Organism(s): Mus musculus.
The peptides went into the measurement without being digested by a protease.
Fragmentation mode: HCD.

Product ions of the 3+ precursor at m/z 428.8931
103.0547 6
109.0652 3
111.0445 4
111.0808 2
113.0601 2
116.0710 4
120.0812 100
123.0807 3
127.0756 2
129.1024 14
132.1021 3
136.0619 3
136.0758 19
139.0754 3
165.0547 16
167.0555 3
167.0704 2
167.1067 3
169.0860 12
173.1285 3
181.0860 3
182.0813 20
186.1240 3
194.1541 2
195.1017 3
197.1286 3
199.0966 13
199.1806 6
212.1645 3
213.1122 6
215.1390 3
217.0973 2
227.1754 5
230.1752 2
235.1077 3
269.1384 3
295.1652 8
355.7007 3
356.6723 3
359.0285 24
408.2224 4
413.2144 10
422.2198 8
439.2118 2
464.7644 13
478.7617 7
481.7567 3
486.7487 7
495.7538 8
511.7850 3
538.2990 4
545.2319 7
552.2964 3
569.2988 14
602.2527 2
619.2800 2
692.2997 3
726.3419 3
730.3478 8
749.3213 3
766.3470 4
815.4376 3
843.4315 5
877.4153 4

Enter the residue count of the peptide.
It contains 11 residues.

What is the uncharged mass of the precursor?
(m/z − 1.00728) × 3 = 1283.657 Da.

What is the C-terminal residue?
It is tyrosine (Y).

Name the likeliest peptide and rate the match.
FDRTGDGKILY, almost certain, 99%

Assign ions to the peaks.
120.0812 is imm F, 136.0758 is imm Y, 182.0813 is y1, 186.1240 is GK internal, 199.1806 is IL-CO internal, 227.1754 is IL internal, 235.1077 is a2, 295.1652 is y2, 439.2118 is b8^2, 486.7487 is b9-H2O^2, 495.7538 is b9^2, 511.7850 is y9^2, 552.2964 is b10^2, 569.2988 is y10^2, 692.2997 is b6, 749.3213 is b7, 877.4153 is b8

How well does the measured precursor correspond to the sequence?
m/z calculated: 428.8909. Resulting error: +5.0 ppm.

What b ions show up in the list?
b6, b7, b8, b9 and b10.

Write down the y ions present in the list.
y1, y2, y9 and y10.